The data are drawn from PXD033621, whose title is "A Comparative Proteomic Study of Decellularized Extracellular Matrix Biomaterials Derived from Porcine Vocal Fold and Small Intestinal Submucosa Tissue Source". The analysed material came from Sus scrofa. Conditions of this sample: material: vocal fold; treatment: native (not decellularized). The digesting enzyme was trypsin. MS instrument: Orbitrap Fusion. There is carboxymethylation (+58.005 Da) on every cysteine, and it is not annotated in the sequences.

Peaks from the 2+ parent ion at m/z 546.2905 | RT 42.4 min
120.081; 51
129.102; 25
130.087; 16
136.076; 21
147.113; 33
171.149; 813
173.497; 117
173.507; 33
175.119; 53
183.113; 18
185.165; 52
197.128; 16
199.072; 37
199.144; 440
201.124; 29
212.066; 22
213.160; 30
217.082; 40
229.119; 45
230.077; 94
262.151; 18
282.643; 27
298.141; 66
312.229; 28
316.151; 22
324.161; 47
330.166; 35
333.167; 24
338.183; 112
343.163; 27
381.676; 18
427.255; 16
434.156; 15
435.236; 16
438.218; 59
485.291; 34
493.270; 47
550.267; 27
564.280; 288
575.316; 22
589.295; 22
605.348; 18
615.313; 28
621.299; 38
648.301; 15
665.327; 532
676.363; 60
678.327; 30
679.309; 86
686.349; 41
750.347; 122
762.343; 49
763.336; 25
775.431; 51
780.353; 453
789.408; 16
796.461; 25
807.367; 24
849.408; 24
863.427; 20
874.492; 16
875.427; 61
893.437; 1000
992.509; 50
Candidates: {"VVLDTPEYR": "99%"}
Modified residues: none
Precursor mass error: +0.5 ppm
Backbone bonds with an ion: 7 of 8
Neutral mass: 1090.566 Da
Interpreted peaks: [(136.076, "immonium Y"), (171.149, "a2+"), (175.119, "y1+"), (185.165, "int(VL-CO)"), (199.072, "int(DT-H2O)"), (199.144, "b2+"), (201.124, "int(LD-CO)"), (213.160, "int(VL)"), (217.082, "int(DT)"), (229.119, "int(LD)"), (282.643, "y4++"), (312.229, "b3+"), (324.161, "y5-H2O++"), (330.166, "int(LDT)"), (333.167, "y5++"), (338.183, "y2+"), (381.676, "y6-H2O++"), (427.255, "b4+"), (438.218, "y7-H2O++"), (564.280, "y4+"), (648.301, "y5-NH3+"), (665.327, "y5+"), (762.343, "y6-H2O+"), (780.353, "y6+"), (875.427, "y7-H2O+"), (893.437, "y7+"), (992.509, "y8+")]
Another precursor seems to contribute: DNLAEDIM[Oxidation]R, 2+, precursor 546.75. Ions: b2+ 230.077, b3+ 343.163, y3+ 435.236, y4+ 550.267, y5+ 679.309, y6+ 750.347, y7+ 863.427